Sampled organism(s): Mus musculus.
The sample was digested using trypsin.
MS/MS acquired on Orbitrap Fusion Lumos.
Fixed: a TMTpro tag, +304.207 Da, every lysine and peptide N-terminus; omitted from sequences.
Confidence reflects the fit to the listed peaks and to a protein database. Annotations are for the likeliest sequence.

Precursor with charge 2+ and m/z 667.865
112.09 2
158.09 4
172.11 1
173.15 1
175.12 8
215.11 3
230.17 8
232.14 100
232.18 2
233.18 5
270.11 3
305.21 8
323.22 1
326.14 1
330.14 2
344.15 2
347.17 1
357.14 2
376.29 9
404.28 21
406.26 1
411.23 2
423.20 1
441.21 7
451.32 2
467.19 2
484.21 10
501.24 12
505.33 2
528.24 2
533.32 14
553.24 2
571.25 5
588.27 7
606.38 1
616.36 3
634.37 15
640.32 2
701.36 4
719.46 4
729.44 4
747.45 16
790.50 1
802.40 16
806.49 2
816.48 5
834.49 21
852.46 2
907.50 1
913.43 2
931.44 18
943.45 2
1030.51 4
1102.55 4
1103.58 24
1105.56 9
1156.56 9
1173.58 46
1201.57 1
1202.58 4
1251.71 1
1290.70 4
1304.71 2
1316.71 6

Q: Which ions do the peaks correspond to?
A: 175.12: y1 +R, 232.14: y2 +G, 347.17: y3 +D, 501.24: y5 +PG, 588.27: y6 +S, 701.36: y7 +I, 802.40: y8 +T, 931.44: y9 +E, 404.28: b1 +V, 533.32: b2 +E, 634.37: b3 +T, 747.45: b4 +I, 834.49: b5 +S, 1103.58: b8 +PGD, 158.09: y1-NH3, 215.11: y2-NH3, 330.14: y3-NH3, 484.21: y5-NH3, 571.25: y6-NH3, 913.43: y9-H2O, 616.36: b3-H2O, 729.44: b4-H2O, 816.48: b5-H2O, 376.29: a1, 505.33: a2, 606.38: a3, 719.46: a4, 806.49: a5, 270.11: internal-PGD, 357.14: internal-SPGD, 112.09: immonium R-NH3, 305.21: whole tag

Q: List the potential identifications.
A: VETISPGDGR, very high

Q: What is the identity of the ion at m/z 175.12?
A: That's y1 at m/z 175.12, in other words the last residue (R), charge 1+.

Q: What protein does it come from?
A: Peptidyl-prolyl cis-trans isomerase FKBP1A (Fkbp1a, P26883), residues 5 to 14.